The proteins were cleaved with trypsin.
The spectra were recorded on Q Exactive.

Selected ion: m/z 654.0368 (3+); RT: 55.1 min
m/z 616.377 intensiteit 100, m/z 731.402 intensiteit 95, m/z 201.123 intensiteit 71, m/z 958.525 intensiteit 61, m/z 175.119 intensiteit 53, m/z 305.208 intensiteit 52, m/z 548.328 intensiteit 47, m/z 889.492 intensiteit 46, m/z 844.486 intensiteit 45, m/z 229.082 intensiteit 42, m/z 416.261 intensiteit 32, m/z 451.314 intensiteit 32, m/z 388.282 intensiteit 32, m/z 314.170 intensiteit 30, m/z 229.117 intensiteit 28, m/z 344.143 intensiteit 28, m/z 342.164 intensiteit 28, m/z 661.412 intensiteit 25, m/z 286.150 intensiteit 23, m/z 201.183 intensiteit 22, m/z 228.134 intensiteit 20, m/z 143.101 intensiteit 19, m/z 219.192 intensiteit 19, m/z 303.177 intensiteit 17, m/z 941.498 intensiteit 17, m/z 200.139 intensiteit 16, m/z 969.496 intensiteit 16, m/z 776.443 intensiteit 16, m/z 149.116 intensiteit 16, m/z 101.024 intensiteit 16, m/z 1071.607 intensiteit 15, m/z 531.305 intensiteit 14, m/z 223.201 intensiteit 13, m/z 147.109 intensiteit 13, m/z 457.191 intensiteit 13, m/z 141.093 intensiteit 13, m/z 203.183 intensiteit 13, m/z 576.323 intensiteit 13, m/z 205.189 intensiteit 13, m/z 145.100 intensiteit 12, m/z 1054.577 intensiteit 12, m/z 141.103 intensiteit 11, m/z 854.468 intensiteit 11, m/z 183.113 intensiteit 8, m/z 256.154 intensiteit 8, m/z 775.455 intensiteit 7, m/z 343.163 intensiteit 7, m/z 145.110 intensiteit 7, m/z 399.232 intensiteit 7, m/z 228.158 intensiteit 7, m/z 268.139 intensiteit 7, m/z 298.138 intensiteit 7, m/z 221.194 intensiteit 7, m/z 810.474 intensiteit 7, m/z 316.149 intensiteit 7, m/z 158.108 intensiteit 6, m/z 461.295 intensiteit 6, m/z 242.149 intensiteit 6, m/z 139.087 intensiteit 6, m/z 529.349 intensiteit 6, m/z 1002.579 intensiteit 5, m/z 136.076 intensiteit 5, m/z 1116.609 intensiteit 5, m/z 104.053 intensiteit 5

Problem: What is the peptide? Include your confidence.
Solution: {"[Acetyl]-ADLDK[iTRAQ8plex]LNIDSIIQR": 0.99}

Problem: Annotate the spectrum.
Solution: y1 = 175.119, y2 = 303.177, y3 = 416.261, y4 = 529.349, y5 = 616.377, y6 = 731.402, y7 = 844.486, y8 = 958.525, y9 = 1071.607, b2 = 229.082, b3 = 342.164, b4 = 457.191, b5 = 889.492, b6 = 1002.579, b7 = 1116.609, y2-NH3 = 286.150, y3-NH3 = 399.232, y8-NH3 = 941.498, y9-NH3 = 1054.577, a3 = 314.170, int(SI-H2O) = 183.113, int(LN-CO) = 200.139, int(SI) = 201.123, int(LN) = 228.134, int(DL) = 229.117, int(IQ) = 242.149, int(IDS-H2O) = 298.138, int(IDS) = 316.149, int(NID) = 343.163, int(DLD) = 344.143, int(LDK[iTRAQ8plex]) = 661.412, int(DK[iTRAQ8plex]LN) = 775.455, int(DLDK[iTRAQ8plex]) = 776.443

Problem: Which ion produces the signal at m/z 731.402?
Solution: What appears at m/z 731.402 is y6, namely the last 6 residues (DSIIQR), charge 1+.

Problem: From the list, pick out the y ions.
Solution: y1, y2, y3, y4, y5, y6, y7, y8 and y9.

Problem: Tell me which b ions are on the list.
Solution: b2, b3, b4, b5, b6 and b7.